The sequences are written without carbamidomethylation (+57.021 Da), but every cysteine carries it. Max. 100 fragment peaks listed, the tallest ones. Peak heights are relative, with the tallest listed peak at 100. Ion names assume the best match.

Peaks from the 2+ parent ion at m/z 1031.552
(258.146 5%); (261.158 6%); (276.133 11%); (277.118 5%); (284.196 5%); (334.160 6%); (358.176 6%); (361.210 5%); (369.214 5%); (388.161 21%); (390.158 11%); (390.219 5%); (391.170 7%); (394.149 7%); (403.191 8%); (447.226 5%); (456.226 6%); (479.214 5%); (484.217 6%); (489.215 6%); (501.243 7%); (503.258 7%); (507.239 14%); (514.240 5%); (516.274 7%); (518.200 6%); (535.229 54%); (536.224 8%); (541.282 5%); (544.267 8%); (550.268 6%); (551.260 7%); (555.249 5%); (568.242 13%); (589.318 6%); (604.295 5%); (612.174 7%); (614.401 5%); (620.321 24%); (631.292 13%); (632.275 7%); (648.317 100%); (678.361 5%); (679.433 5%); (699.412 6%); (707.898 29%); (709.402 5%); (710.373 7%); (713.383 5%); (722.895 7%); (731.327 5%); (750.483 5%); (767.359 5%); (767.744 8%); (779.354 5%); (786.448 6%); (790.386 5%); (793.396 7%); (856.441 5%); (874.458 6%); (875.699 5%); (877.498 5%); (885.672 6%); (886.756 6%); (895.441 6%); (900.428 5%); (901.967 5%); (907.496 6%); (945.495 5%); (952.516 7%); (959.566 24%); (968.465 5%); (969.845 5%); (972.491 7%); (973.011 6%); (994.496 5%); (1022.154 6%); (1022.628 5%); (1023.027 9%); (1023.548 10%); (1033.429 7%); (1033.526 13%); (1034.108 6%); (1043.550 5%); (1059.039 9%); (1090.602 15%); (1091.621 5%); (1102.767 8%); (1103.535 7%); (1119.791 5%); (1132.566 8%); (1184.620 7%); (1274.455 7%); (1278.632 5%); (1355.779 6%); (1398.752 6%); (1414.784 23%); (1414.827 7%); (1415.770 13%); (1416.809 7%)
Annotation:
614.40,y5
959.57,y8
1090.60,y9
1414.78,y12
707.90,y12(2+)
388.16,b3
535.23,b4
648.32,b5
972.49,b8
1103.54,b9
518.20,b4-17
631.29,b5-17
507.24,a4
620.32,a5
1023.03,p-17(2+)
456.23,internal PQVM
Proposed sequence: CVQFLPQVMPTFLNVIR 90%
Mods: only the fixed ones
Formula: C95H152N24O23S2
Calculated monoisotopic mass: 2061.0904 Da
Cleavages seen: 6 of 16
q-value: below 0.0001
Source protein: Serine/threonine-protein kinase mTOR (MTOR, P42345)
Protein positions: 986-1002
Species: Homo sapiens
Precursor neutral mass: 2061.089 Da
Residues the ladder does not order: C1-Q3, P6-V8, P10-F12, L13-R17

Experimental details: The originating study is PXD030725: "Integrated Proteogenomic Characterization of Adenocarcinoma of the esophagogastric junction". Sample source (organism): Homo sapiens. Conditions of this sample: material: esophagogastric junction tissue. Enzyme: trypsin. Tandem mass spectra were obtained on autoflex.